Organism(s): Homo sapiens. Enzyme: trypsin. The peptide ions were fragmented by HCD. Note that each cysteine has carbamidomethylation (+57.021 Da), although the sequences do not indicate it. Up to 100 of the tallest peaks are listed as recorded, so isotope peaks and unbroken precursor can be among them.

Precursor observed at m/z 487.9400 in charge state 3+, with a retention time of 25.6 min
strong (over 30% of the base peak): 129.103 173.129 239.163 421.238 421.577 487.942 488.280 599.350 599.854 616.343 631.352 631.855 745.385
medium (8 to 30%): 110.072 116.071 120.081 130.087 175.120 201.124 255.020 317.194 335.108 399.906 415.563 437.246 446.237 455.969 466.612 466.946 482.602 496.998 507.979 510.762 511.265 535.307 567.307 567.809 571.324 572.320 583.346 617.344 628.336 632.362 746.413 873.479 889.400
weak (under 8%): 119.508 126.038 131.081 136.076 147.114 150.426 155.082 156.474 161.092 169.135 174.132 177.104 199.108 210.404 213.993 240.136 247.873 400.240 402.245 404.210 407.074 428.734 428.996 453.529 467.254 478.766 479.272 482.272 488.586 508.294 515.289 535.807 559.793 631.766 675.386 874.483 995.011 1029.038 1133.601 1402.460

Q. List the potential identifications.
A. TVKLM(+15.99)KEGLEAAR (prob. 90%)

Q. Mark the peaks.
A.
a2 173.129
a2 iso1 174.132
y1 175.120
b2 201.124
y3 317.194
y11+++ 421.238
y8-NH3++ 428.734
y8++ 437.246
y4 446.237
p-CH4SO+++ 466.612
y9-CH4SO++ 478.766
y9-CH4SO++ iso1 479.272
p-NH3+++ 482.272
p-NH3+++ iso1 482.602
p+++ 487.942
p+++ iso1 488.280
y9++ 510.762
y9++ iso1 511.265
y10-CH4SO++ 535.307
y10-CH4SO++ iso1 535.807
y10++ 567.307
y10++ iso1 567.809
b5-H2O 571.324
y11-CH4SO++ 599.350
y11-CH4SO++ iso1 599.854
y6 616.343
y6 iso1 617.344
y11++ 631.352
y11++ iso1 631.855
y11++ iso2 632.362
y7 745.385
y8 873.479
y8 iso1 874.483
y10 1133.601